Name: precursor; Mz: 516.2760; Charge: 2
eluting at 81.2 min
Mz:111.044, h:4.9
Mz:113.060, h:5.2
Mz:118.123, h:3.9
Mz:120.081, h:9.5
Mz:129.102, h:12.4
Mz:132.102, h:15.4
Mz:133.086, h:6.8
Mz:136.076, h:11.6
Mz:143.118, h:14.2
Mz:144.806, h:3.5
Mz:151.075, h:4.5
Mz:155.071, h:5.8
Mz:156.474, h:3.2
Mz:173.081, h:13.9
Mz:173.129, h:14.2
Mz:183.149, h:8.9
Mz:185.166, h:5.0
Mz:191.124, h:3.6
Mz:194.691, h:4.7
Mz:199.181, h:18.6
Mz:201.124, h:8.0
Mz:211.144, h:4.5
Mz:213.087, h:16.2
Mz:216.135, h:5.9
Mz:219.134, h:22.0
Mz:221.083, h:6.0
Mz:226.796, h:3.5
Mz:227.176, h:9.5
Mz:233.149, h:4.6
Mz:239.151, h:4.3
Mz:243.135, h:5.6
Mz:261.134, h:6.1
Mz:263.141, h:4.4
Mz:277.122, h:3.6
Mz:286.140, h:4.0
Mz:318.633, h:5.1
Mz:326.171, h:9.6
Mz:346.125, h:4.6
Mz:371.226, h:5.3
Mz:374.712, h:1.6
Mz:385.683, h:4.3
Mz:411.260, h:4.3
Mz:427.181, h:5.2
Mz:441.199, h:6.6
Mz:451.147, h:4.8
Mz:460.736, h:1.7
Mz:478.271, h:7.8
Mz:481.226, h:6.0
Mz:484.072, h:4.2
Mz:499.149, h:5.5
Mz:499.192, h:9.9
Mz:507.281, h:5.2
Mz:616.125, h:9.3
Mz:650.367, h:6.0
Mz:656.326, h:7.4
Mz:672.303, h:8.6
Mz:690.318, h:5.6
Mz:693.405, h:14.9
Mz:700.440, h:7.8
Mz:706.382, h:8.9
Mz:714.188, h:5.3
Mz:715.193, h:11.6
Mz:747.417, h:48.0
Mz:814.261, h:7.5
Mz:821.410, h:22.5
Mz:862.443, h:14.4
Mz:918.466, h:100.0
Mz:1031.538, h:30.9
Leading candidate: LPDIDSKML (prob. 0.99)
Modifications: none
Chemical formula: C45H78N10O15S
Backbone bonds with an ion: 6 of 8
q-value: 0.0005
From protein: Protein unc-93 homolog B1 (UNC93B1, Q9H1C4)
Residues whose order the peaks leave open: I4-D5, S6-K7
Peak annotations: 132.102 [y(1)], 183.149 [a(2)], 211.144 [b(2)], 263.141 [y(2)], 326.171 [b(3)], 441.199 [PDID internal], 478.271 [y(4)], 656.326 [PDIDSK internal], 706.382 [y(6)], 821.410 [y(7)], 918.466 [y(8)]

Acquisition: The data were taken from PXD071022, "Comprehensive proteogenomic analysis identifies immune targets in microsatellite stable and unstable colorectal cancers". The biological source of the sample is Homo sapiens. The workflow contained no protease digestion step. Instrument of acquisition: Orbitrap Ascend.